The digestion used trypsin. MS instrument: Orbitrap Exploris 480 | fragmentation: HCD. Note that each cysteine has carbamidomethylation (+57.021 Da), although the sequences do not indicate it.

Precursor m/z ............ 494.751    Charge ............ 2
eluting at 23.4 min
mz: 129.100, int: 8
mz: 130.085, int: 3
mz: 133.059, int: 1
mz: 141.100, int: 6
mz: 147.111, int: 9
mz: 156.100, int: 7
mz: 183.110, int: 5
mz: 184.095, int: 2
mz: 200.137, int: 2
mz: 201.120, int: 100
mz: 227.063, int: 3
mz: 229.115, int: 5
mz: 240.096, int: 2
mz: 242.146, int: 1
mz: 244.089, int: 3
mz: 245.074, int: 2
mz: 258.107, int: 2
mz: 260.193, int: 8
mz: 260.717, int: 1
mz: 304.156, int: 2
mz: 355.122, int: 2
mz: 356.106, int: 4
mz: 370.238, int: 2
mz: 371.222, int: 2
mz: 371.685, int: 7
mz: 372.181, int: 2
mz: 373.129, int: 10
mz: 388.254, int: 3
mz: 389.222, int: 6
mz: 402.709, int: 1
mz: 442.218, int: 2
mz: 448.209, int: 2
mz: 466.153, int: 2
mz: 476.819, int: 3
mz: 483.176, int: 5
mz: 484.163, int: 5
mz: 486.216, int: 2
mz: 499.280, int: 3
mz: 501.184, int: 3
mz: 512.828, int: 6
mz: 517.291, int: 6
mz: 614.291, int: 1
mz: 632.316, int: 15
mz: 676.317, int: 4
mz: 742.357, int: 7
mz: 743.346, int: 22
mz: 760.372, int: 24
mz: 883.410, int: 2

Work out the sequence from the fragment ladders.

A precursor at m/z 494.751 with charge 2+ means a neutral mass of 987.487 Da.

y ions: C-terminus first, starting mass water plus a proton (19.018):
y1 147.111: +128.093 = K
y2 260.193: +113.082 = L/I
y3 388.254: +128.061 = Q
y4 517.291: +129.037 = E
y5 632.316: +115.025 = D
y6 760.372: +128.056 = Q
Between the last y ion and the whole peptide (MH+): 228.12 = possibly D + L/I, or E + V (order not shown)

Reading, N- to C-terminus: <228.12>QDEQLK (unresolved stretches are given as masses). L stands for leucine or isoleucine, which have the same mass.

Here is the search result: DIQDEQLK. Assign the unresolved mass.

228.12 = DI (calculated 228.111)
The peptide's calculated mass is 987.487 Da.

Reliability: 99%
Assigned peaks: 201.120 = a2, 760.372 = y6, 743.346 = y6-NH3, 632.316 = y5, 373.129 = internal-QDE, 147.111 = y1, 129.100 = y1-H2O, 260.193 = y2, 742.357 = y6-H2O, 371.685 = y6-H2O++, 517.291 = y4, 229.115 = b2, 501.184 = internal-QDEQ, 130.085 = y1-NH3, 244.089 = internal-QD, 227.063 = internal-DE-H2O, 499.280 = y4-H2O, 388.254 = y3, 372.181 = y6-NH3++, 355.122 = internal-QDE-H2O, 371.222 = y3-NH3, 245.074 = internal-DE, 370.238 = y3-H2O, 486.216 = internal-IQDE, 242.146 = internal-IQ